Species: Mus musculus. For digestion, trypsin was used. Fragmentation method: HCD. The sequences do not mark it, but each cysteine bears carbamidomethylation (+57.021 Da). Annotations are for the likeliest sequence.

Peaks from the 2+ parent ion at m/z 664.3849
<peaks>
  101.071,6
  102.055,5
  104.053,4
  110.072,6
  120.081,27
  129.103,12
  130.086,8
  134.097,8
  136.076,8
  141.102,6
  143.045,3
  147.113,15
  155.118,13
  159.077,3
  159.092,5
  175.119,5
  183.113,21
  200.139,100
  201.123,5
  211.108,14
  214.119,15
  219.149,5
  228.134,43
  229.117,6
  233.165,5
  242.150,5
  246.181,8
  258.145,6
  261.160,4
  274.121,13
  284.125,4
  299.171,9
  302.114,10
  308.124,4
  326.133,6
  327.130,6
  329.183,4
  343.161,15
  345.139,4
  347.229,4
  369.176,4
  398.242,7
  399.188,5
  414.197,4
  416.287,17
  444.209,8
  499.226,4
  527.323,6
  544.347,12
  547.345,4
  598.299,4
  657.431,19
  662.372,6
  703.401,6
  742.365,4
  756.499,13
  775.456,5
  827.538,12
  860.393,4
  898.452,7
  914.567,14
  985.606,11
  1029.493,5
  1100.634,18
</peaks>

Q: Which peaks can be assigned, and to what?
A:
- 147.113: y1
- 246.181: y2
- 416.287: y4
- 544.347: y5
- 657.431: y6
- 756.499: y7
- 827.538: y8
- 914.567: y9
- 985.606: y10
- 1100.634: y11
- 228.134: b2
- 343.161: b3
- 414.197: b4
- 129.103: y1-H2O
- 130.086: y1-NH3
- 527.323: y5-NH3
- 211.108: b2-NH3
- 326.133: b3-NH3
- 200.139: a2
- 159.077: internal AS
- 201.123: internal LD-CO
- 229.117: internal LD
- 242.150: internal IQ
- 258.145: internal SAV
- 299.171: internal IQG
- 329.183: internal ASAV
- 345.139: internal DASA
- 398.242: internal VIQG
- 101.071: imm. Q

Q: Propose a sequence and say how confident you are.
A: NLDASAVIQGLVK (confidence 99%)
Likely co-fragmented peptide: FVDHVFDEQVIDSLTVK (3+, m/z 664.34): y3 347.229, y5 547.345, b5 598.299, y6 662.372, y7 775.456, b7 860.393